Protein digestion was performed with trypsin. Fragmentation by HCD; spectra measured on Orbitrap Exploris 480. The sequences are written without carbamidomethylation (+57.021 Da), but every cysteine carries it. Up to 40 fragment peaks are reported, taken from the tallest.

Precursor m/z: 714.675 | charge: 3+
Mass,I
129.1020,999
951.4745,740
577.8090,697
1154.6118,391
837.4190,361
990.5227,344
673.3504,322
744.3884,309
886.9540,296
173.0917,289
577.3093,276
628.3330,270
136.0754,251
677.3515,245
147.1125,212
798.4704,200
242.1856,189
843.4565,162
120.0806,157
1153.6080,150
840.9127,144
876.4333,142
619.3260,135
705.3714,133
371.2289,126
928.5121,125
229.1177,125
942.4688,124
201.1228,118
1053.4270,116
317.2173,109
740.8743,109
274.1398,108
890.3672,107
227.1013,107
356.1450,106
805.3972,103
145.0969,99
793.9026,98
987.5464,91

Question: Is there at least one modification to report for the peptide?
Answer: Yes, the peptide carries oxidation on M4.

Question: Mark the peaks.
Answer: y1 (147.1125), y6 (673.3504), y7 (744.3884), y8 (843.4565), y9 (990.5227), y14^2 (740.8743), y15^2 (805.3972), y16^2 (840.9127), y17^2 (876.4333), b10 (890.3672), b11 (1053.4270), y1-H2O (129.1020), imm(F) (120.0806), imm(Y) (136.0754)

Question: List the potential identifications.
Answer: VSGM(ox)AAEGGNYVFVAPDKEGK
Estimated confidence: confident
Close rivals: nothing close

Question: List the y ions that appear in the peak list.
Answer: y1, y6, y7, y8, y9, y14, y15, y16 and y17.

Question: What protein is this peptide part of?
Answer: DUF5017 domain-containing protein (DWZ32_12155, A0AB37MBX6, Bacteroides intestinalis), residues 208 to 228 (shared; other genes: 2).